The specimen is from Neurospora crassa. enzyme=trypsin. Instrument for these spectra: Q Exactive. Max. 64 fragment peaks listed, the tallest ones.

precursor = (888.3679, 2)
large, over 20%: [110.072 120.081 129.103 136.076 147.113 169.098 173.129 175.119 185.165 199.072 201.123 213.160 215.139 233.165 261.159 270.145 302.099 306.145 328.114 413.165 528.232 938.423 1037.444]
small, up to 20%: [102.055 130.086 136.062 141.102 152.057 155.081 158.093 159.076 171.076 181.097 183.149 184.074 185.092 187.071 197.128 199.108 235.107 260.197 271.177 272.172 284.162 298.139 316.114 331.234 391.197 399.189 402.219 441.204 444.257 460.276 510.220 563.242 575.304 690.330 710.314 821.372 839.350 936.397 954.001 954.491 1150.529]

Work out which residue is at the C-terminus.
That is lysine (K).

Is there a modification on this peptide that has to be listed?
Yes, record phosphorylation on S3.

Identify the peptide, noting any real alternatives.
#1 SLS(+79.97)EELTDMDDEALK | fairly high

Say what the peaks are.
102.06 Imm-E, 129.10 y1-H2O, 130.09 y1-NH3, 147.11 y1, 173.13 a2, 201.12 b2, 260.20 y2, 270.15 b3-H3PO4, 316.11 int(DEA), 331.23 y3, 399.19 b4-H3PO4, 460.28 y4, 510.22 y9-H2O++, 528.23 b5-H3PO4, 575.30 y5, 690.33 y6, 821.37 y7, 936.40 y8, 1037.44 y9, 1150.53 y10

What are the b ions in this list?
b2.

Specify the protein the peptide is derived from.
PHD finger domain-containing protein (NCU00045, Q7RWS7), residues 1162 to 1176.

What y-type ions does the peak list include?
y1, y2, y3, y4, y5, y6, y7, y8, y9 and y10.